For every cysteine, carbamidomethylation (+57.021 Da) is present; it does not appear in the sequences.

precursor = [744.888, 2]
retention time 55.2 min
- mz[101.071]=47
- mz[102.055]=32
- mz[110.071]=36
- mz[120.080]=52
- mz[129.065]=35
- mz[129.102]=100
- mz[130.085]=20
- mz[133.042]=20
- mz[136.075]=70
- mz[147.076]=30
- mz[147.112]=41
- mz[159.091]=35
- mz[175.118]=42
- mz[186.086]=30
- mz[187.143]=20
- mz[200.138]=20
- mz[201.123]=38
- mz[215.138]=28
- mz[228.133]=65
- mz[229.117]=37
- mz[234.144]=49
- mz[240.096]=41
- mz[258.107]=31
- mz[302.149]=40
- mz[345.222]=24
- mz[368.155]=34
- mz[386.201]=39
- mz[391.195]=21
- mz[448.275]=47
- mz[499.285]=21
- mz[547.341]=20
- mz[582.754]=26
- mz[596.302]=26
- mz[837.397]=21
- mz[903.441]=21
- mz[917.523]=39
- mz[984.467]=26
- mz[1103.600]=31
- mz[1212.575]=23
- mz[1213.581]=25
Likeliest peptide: EQQWEQLVTISK
Posterior probability: 0.99
Calculated mass: 1487.7620 Da; Share of listed intensity explained: 40%; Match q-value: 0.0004; Protein: Spectrin alpha chain, non-erythrocytic 1-like (LOC116308157, A0A6P8J9G7); Measured neutral mass: 1487.761 Da; Order not shown by the fragments: E1-Q2, E5-L7, T9-I10
Fragment matches:
147.112 → y1
234.144 → y2
448.275 → y4
547.341 → y5
917.523 → y8
1103.600 → y9
258.107 → b2
129.102 → y1-H2O
130.085 → y1-NH3
240.096 → b2-H2O
368.155 → b3-H2O
102.055 → a1
101.071 → Imm-Q
159.091 → Imm-W

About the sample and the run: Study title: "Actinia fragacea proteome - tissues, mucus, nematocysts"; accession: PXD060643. The sample was sourced from Actinia fragacea. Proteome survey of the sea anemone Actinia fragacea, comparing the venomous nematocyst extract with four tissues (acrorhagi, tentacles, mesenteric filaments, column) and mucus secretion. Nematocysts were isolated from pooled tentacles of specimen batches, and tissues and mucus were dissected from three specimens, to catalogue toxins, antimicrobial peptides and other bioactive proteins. Sample details: extract: SDT buffer protein extract, trypsin digest. The digestion used trypsin. Spectra from Q Exactive HF, fragmentation method HCD.